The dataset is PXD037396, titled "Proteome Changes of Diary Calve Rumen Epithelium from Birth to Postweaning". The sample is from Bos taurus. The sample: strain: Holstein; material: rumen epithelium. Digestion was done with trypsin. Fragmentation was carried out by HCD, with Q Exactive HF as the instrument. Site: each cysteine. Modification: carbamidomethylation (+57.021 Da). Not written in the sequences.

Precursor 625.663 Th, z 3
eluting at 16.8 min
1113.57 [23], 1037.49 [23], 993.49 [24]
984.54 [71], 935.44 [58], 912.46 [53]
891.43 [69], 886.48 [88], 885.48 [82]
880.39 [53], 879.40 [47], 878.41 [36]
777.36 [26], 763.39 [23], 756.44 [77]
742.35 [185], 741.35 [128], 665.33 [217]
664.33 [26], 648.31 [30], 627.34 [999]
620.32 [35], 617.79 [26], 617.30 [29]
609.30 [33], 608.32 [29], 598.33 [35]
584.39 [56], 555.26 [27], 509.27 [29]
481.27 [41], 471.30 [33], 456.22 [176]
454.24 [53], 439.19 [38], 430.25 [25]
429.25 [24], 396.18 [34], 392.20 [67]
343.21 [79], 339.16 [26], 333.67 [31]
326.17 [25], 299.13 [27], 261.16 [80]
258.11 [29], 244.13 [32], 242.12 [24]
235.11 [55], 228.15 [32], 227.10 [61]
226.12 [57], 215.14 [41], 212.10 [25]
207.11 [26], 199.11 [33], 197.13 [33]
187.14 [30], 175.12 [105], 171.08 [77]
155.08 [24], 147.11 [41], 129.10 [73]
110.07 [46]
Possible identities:
  ARPEPNPEVEGDLKPAR (99%)
Modified residues: none
Monoisotopic mass: 1873.9646 Da
Matched intensity: 25%
Bonds covered: 11 of 16
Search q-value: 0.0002
Organism: Bos taurus
Stretches of unproven order: A1-R2, P3-E4, P5-N6, G11-D12, P15-A16
Marked peaks:
175.12,y1
228.15,b2
326.17,int PEV
343.21,y3
454.24,b4
471.30,y4
584.39,y5
648.31,b6-NH3
665.33,b6
756.44,y7
885.48,y8
886.48,y8 isotope
891.43,b8
984.54,y9
1113.57,y10